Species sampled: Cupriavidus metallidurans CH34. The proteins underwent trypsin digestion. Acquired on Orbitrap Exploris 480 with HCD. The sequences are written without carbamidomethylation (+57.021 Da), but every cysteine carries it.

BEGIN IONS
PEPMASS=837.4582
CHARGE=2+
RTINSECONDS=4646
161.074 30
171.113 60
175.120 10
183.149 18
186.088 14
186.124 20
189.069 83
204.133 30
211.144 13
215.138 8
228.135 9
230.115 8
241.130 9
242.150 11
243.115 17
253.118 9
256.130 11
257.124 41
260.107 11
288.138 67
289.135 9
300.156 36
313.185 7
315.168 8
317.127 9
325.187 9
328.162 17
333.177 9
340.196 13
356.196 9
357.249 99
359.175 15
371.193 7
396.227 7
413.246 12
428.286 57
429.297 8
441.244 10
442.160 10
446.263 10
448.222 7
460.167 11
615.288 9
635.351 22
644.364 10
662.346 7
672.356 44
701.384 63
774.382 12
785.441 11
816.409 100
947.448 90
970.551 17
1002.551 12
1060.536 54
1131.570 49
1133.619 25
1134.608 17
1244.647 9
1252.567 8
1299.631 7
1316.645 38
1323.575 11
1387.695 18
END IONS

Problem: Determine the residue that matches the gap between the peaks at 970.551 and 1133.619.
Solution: A residue mass of 163.063, that of tyrosine (Y), matches the observed gap of 163.068.

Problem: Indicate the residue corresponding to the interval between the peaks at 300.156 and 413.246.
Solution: Difference 113.090, in line with leucine or isoleucine (L/I) (residue mass 113.084).

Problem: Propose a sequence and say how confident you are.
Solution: VAELQYGKLPELEGK
Estimated probability: 99%
Could also be: none close

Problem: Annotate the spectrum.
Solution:
171.113  b2
186.124  y2-H2O
204.133  y2
300.156  b3
315.168  y3-H2O
333.177  y3
413.246  b4
446.263  y4
672.356  y6
785.441  y7
970.551  y9
1002.551  b9
1133.619  y10
1244.647  y11-NH3

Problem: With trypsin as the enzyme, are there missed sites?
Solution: Count: 1. Location: after K8.